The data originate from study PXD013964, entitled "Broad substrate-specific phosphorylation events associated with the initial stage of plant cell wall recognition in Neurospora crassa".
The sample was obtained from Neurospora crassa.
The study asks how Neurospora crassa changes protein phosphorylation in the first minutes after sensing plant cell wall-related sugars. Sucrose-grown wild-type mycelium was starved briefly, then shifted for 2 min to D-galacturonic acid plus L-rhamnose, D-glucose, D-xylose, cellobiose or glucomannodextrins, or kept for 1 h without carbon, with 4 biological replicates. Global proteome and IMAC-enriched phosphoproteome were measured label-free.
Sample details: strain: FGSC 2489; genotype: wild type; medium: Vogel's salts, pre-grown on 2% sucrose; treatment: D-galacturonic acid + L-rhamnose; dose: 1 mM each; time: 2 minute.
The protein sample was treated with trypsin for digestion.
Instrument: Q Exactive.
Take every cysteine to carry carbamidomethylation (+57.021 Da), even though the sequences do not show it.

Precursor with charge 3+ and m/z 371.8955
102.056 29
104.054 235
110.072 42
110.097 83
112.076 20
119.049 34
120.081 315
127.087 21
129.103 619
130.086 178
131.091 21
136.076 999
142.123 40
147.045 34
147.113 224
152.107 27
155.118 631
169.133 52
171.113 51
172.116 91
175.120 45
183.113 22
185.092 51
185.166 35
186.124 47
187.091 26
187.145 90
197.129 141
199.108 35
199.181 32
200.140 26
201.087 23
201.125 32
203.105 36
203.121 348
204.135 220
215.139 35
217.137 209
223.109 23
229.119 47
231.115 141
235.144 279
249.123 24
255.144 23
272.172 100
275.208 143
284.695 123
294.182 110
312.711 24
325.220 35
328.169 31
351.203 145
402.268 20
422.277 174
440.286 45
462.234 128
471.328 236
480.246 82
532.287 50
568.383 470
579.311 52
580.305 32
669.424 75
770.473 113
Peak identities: 147.113 = y1 +K, 275.208 = y2 +K, 471.328 = y4 +PV, 568.383 = y5 +P, 284.695 = y5²⁺, 669.424 = y6 +T, 770.473 = y7 +T, 231.115 = b2 +VM, 129.103 = y1-H2O, 130.086 = y1-NH3, 203.121 = a2, 294.182 = internal PPV, 422.277 = internal PPVK, 104.054 = imm. M, 131.091 = y1-NH3 iso1
Candidate: VMLTTPPVKK
Chance of being right: 99%
PTMs: none; Matched intensity: 41%; Cleavages seen: 7 of 9; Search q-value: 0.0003; Taxon: Neurospora crassa